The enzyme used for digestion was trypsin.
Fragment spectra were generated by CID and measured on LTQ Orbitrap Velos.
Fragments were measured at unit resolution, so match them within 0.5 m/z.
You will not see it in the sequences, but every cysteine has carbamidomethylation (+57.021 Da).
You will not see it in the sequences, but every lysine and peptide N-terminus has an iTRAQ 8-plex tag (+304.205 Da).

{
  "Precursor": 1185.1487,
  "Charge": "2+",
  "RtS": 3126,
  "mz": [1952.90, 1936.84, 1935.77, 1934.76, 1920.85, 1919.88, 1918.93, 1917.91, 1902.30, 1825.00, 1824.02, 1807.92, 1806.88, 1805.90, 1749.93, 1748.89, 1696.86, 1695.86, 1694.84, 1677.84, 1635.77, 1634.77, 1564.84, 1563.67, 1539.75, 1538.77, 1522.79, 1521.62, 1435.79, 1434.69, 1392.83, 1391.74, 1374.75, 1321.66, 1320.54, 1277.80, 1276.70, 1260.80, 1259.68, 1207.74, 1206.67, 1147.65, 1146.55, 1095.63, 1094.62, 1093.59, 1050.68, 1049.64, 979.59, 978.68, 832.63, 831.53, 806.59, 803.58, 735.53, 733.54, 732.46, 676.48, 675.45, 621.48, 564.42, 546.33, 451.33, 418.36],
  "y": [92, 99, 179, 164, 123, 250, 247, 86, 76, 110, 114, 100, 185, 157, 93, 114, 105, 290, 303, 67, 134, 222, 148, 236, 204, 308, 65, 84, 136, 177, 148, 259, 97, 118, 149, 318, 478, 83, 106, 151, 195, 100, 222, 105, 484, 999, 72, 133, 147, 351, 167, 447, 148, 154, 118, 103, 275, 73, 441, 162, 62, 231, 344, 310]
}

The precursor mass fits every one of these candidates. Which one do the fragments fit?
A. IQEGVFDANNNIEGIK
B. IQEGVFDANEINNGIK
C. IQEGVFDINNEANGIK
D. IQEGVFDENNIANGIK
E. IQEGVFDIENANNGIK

Pick C, IQEGVFDINNEANGIK. Matched b and y ions by option: 19 for A, 20 for B, 26 for C, 23 for D and 21 for E.

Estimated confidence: near certain
Annotation: 1093.59 -> b7; 1094.62 -> b7 13C; 1276.70 -> y9; 831.53 -> b5; 675.45 -> b3; 978.68 -> b6; 451.33 -> y1; 1277.80 -> y9 13C; 418.36 -> b1; 1538.77 -> y11; 1694.84 -> y13; 1695.86 -> y13 13C; 732.46 -> b4; 1391.74 -> y10; 1919.88 -> b15 13C; 1918.93 -> b15; 1563.67 -> b11; 546.33 -> b2; 1146.55 -> y8-17; 1634.77 -> b12; 1539.75 -> y11 13C; 1206.67 -> b8; 1434.69 -> b10; 832.63 -> b5 13C; 621.48 -> y3; 1805.90 -> b14; 803.58 -> a5; 1207.74 -> b8 13C; 806.59 -> y5; 1392.83 -> y10 13C; 1564.84 -> b11 13C; 979.59 -> b6 13C; 1435.79 -> b10 13C; 1635.77 -> b12 13C; 1049.64 -> y7; 735.53 -> y4; 1748.89 -> b13; 1824.02 -> y14; 1825.00 -> y14 13C; 1259.68 -> y9-17; 733.54 -> b4 13C; 1147.65 -> y8-17 13C; 1374.75 -> y10-17; 1749.93 -> b13 13C; 1260.80 -> y9-17 13C; 676.48 -> b3 13C; 1050.68 -> y7 13C; 1677.84 -> y13-17; 564.42 -> y2